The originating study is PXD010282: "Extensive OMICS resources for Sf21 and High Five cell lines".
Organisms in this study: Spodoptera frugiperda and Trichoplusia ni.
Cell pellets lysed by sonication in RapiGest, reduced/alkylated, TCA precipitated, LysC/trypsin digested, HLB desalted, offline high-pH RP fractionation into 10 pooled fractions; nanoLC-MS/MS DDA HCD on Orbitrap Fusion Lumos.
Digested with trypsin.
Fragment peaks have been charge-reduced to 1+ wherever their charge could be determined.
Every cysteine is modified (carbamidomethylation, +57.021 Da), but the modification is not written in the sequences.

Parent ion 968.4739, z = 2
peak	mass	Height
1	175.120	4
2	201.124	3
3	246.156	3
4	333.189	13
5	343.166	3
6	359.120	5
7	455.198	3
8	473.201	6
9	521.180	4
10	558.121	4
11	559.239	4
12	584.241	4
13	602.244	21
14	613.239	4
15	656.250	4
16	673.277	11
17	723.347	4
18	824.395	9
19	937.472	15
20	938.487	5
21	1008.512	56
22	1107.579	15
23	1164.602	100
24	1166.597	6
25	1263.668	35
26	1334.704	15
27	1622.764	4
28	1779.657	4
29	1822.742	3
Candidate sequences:
* [+43.0058]-SLNDEAVGVALTQFDSAR (0.35)
* none of these (0.65)
Precursor neutral mass: 1934.933 Da
Peak identities:
ion	m/z
y1	175.120
y2	246.156
y3	333.189
int NDE	359.120
b4	473.201
b5-18	584.241
b5	602.244
b6-17	656.250
b6	673.277
y6	723.347
y7	824.395
y8	937.472
y9	1008.512
y10	1107.579
y11	1164.602
y12	1263.668
y13	1334.704